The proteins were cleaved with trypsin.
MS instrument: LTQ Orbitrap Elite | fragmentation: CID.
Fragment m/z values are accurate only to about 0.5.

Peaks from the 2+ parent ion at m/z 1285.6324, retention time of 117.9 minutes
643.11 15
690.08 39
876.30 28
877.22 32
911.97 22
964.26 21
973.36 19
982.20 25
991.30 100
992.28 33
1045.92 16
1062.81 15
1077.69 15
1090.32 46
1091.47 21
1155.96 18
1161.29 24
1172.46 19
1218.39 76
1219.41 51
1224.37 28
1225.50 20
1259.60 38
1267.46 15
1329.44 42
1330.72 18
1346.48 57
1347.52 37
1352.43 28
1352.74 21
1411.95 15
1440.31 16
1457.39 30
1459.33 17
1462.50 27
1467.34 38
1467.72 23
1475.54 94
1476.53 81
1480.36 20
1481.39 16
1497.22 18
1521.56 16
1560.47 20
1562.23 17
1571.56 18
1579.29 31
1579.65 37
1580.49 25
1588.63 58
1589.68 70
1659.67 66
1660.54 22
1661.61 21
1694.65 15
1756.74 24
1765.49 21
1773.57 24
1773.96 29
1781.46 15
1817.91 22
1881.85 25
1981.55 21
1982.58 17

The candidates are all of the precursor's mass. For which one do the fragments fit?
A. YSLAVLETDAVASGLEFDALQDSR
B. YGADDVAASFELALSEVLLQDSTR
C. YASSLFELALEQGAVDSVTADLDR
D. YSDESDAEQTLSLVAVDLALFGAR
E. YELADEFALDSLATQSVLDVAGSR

Best fit: C

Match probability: 99%
Ions assigned:
991.30,y9
1475.54,y14
1476.53,y14 isotope
1218.39,y12
1589.68,y15 isotope
1659.67,y16
1588.63,y15
1346.48,y13
1219.41,y12 isotope
1090.32,y10
1329.44,y13-NH3
690.08,y6
1347.52,y13 isotope
1579.65,b15
992.28,y9 isotope
876.30,y8
1224.37,b11
1352.43,b12
1462.50,b14-H2O
1580.49,b15 isotope
982.20,b9
1161.29,y11
1660.54,y16 isotope
964.26,b9-H2O
1091.47,y10 isotope
1225.50,b11 isotope
973.36,y9-H2O
1571.56,y15-NH3
1694.65,b16